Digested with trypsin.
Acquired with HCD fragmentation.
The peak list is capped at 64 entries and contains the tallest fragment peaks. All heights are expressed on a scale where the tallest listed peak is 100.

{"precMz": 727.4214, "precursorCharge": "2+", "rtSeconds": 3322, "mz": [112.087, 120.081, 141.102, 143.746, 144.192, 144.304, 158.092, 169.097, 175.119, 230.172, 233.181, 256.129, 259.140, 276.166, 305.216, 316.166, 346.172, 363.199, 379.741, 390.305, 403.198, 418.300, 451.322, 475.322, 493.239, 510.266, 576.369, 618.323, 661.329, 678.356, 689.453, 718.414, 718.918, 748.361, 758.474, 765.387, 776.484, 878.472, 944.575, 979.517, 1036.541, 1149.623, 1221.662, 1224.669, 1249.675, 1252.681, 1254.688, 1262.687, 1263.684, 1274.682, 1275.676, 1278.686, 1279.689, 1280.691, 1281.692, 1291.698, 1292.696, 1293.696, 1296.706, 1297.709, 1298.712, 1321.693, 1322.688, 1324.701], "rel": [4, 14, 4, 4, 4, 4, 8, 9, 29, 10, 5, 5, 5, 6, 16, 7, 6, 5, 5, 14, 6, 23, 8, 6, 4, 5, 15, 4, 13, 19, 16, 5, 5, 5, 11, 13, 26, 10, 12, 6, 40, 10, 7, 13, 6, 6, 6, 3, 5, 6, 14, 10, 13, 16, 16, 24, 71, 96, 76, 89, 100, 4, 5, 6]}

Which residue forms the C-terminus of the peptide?
R, that is, arginine.

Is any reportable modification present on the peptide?
Yes (a TMTpro tag on the N-terminus).

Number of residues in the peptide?
Residues: 11.

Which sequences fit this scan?
(+304.21)-LGTLSPAFSTR (99%)

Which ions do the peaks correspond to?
{"immonium R-NH3": 112.087, "immonium F": 120.081, "y1-NH3+": 158.092, "y1+": 175.119, "int SPA": 256.129, "y2-NH3+": 259.140, "y2+": 276.166, "intact tag": 305.216, "int PAF": 316.166, "y3-NH3+": 346.172, "y3+": 363.199, "a1+": 390.305, "int SPAF": 403.198, "b1+": 418.300, "b2+": 475.322, "y4-NH3+": 493.239, "y4+": 510.266, "b3+": 576.369, "y6-NH3+": 661.329, "y6+": 678.356, "b4+": 689.453, "precursor-H2O++": 718.414, "precursor-H2O++ M+1": 718.918, "y7-NH3+": 748.361, "b5-H2O+": 758.474, "y7+": 765.387, "b5+": 776.484, "y8+": 878.472, "b7+": 944.575, "y9+": 979.517, "y10+": 1036.541}

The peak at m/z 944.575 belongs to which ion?
For m/z 944.575, the assignment is b7+: the first 7 residues (LGTLSPA), charge 1+.

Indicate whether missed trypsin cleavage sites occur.
Missed sites: 0.

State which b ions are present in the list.
b1, b2, b3, b4, b5 and b7.

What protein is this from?
Staphylococcal nuclease domain-containing protein 1 (SND1, Q7KZF4), residues 777 to 787.